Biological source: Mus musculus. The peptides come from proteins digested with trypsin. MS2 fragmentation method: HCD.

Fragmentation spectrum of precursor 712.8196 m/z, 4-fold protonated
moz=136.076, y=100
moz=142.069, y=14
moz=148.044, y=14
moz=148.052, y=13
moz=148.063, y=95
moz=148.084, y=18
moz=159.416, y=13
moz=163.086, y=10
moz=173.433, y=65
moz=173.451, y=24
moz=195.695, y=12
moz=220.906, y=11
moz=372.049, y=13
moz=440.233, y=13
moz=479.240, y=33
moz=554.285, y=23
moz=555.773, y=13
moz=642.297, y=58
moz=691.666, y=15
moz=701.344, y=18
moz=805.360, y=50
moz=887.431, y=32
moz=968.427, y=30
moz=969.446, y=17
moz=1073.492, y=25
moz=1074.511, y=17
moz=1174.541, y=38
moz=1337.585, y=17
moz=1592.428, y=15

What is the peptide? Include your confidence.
{"HGQGVYYYVNNDTYTGEWFNHQR": "secure, 99%"}

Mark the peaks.
136.076: imm(Y); 440.233: y3; 479.240: b5; 554.285: y4; 642.297: b6; 701.344: y5; 805.360: b7; 887.431: y6; 968.427: b8; 1073.492: y8; 1174.541: y9; 1337.585: y10

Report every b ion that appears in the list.
b5, b6, b7 and b8.

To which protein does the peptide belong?
Radial spoke head 1 homolog (Rsph1, Q8VIG3), residues 100 to 122.

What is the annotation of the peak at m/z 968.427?
Identity of m/z 968.427: b8 - the first 8 residues (HGQGVYYY), charge 1+.